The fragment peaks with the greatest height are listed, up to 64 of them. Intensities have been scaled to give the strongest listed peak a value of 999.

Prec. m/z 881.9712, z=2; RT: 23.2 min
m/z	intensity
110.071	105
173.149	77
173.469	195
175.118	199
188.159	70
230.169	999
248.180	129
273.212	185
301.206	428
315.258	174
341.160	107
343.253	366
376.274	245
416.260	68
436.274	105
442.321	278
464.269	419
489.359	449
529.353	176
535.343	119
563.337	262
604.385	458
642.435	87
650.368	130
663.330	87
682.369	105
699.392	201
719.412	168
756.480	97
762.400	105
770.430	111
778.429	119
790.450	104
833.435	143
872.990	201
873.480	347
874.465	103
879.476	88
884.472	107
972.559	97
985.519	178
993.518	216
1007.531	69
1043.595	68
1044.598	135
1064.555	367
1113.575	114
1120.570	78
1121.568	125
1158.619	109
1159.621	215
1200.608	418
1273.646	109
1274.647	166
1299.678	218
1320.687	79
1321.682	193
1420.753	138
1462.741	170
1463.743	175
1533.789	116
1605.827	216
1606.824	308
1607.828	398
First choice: (tmt)-AYVSQTNAPWGIAR
P(correct): 99%
Theoretical neutral mass: 1761.9365 Da; Intensity explained: 45%; Bonds covered: 10 of 13; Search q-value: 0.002; Protein: Alkaline protease-like protein (CTHT_0040330, G0S9Y5); Taxon: Chaetomium thermophilum; Specificity: one end was not made by the enzyme; Residues the ladder does not order: P9-W10, G11-A13
Labelled peaks:
230.169,whole tag
301.206,b1
464.269,b2
1200.608,y11
1064.555,b8
563.337,b3
1299.678,y12
993.518,b7
699.392,y6
175.118,y1
273.212,a1
985.519,y9
1463.743,y13 M+1
1462.741,y13
650.368,b4
535.343,a3
778.429,b5
1113.575,y10
770.430,y7
884.472,y8
341.160,internal-PWG
436.274,a2
682.369,y6-NH3
879.476,b6
416.260,y4

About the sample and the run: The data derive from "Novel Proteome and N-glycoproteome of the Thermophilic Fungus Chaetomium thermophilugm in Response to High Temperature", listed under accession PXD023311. The origin of the sample is Thermochaetoides thermophila. The sample: strain: CGMCC 3.17990; material: mycelium; medium: CCM medium; time: 3 days growth; temperature: 30, 50 and 55 °C mixed in one TMT set; fraction: 11. Digest: trypsin. The measurements used Q Exactive Plus as the mass spectrometer and HCD for fragmentation.